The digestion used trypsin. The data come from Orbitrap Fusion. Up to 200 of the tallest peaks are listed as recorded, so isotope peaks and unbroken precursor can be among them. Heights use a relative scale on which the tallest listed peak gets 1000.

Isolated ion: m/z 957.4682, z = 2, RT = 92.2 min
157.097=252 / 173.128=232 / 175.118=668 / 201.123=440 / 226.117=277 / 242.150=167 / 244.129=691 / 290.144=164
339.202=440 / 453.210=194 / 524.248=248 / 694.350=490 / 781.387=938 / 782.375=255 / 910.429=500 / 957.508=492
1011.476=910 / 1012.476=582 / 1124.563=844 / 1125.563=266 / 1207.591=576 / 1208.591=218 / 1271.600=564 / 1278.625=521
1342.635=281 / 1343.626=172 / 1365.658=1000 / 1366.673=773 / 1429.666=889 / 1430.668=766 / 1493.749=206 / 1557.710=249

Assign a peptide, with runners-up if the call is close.
GVSLQSAM(+15.99)LTESGLAYDR [very strong]

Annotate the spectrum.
[(175.12, "y1"), (290.14, "y2"), (453.21, "y3"), (524.25, "y4"), (694.35, "y6"), (781.39, "y7"), (910.43, "y8"), (1011.48, "y9"), (1124.56, "y10"), (1271.60, "y11"), (1342.64, "y12"), (1429.67, "y13"), (1557.71, "y14"), (157.10, "b2"), (244.13, "b3"), (1207.59, "y11-CH4SO"), (226.12, "b3-H2O"), (339.20, "b4-H2O"), (173.13, "int SL-CO"), (201.12, "int SL"), (242.15, "int LQ"), (1012.48, "y9 13C"), (1125.56, "y10 13C"), (1208.59, "y11-CH4SO 13C"), (1430.67, "y13 13C")]

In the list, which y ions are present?
y1, y2, y3, y4, y6, y7, y8, y9, y10, y11, y12, y13 and y14.